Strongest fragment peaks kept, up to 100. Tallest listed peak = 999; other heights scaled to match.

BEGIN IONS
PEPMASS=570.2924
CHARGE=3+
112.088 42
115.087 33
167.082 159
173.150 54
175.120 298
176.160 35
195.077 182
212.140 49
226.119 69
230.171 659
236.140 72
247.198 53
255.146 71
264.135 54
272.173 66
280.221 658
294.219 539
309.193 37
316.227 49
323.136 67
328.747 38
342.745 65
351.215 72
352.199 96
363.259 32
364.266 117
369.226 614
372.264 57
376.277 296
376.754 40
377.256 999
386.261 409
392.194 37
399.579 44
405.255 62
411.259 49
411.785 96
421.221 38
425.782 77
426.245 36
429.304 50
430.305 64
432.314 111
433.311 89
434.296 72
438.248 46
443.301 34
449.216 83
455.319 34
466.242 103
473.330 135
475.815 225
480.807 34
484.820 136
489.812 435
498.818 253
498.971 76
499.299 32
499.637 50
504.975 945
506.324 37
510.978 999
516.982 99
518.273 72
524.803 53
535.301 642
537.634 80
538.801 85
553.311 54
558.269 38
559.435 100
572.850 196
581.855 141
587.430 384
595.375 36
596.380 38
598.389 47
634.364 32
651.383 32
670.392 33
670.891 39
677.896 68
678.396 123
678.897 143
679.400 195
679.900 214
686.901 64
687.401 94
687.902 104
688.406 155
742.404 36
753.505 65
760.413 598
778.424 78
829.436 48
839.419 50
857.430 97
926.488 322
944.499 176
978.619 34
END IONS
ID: [TMT6plex]-K[TMT6plex]PS[Phospho]PQPS[Phospho]PPR
How sure: 0.99
PTMs: a TMT 6/10/11-plex tag on the N-terminus, a TMT 6/10/11-plex tag on K1, phosphorylation on S3 and phosphorylation on S7; Monoisotopic mass: 1707.8516 Da; Precursor mass error: +2.2 ppm; Explained intensity: 40%; Bonds covered: 7 of 9; Protein's organism: Mus musculus
Labelled peaks:
175.120	y1
272.173	y2
369.226	y3
587.430	b1
294.219	b1^2+
342.745	b2^2+
426.245	b3^2+
538.801	b5^2+
255.146	y2-NH3
351.215	y3-H2O
352.199	y3-NH3
438.248	y4-H3PO4
535.301	y5-H3PO4
760.413	y7-H3PO4
753.505	b3-H3PO4
377.256	b3-H3PO4^2+
425.782	b4-H3PO4^2+
978.619	b5-H3PO4
489.812	b5-H3PO4^2+
559.435	a1
537.634	precursor-H3PO4^3+
112.088	immonium R-NH3
230.171	whole tag

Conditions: This one is from Mus musculus. Conditions of this sample: strain: C57BL/6J; material: pancreatic islets.